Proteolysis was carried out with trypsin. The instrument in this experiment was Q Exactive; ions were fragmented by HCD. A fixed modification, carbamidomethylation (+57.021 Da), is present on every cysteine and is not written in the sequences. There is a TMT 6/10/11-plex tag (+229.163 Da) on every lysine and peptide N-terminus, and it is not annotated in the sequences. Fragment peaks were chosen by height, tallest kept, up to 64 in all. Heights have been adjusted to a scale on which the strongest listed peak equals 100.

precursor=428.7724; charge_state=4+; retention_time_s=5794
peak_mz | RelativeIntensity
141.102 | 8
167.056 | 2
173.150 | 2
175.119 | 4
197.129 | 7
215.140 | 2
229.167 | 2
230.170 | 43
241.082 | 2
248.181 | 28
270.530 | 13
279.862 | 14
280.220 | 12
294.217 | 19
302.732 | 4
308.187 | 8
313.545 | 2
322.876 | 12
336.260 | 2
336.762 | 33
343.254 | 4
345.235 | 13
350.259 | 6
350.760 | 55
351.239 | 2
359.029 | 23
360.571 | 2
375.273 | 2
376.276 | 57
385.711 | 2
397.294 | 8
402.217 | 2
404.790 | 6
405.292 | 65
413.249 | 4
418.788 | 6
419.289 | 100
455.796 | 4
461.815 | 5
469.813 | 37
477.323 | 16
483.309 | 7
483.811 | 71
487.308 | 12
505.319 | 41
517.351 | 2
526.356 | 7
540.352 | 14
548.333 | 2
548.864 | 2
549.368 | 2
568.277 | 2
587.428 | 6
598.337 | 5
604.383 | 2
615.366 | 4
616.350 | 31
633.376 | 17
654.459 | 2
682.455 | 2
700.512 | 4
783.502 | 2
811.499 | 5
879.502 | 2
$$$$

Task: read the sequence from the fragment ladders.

Taking the precursor at m/z 428.7724 with its charge of 4+, we get a neutral mass of 1711.060 Da.

The y series is read from the C-terminus and starts from water plus a proton (19.018):
y1 376.276: +357.258 = K(+229.16)
y2 505.319: +129.043 = E
y3 633.376: +128.057 = Q
Subtracting the last y ion from MH+: 1078.69 = an unresolved gap

b ions: N-terminus first, starting mass one proton (1.007):
b1 587.428: +586.421 = K(+229.16) with the terminal +229.16
b2 700.512: +113.084 = L/I

Joining the ladders at b 700.512 and y 633.376: 379.19 = an unresolved gap

These singly charged ions give only part of the sequence: KL<379.19>QEK. Mass does not tell L from I, so L stands for either.

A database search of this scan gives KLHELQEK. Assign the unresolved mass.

- HEL: calculated 379.186, observed 379.19
Whole peptide: calculated 1711.060 Da, measured 1711.060.

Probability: 0.99
Matched peaks: 376.276: y1, 505.319: y2, 633.376: y3, 587.428: b1, 294.217: b1++, 700.512: b2, 350.760: b2++, 419.289: b3++, 279.862: b3+++, 483.811: b4++, 322.876: b4+++, 540.352: b5++, 360.571: b5+++, 604.383: b6++, 487.308: y2-H2O, 615.366: y3-H2O, 616.350: y3-NH3, 308.187: y3-H2O++, 230.170: whole tag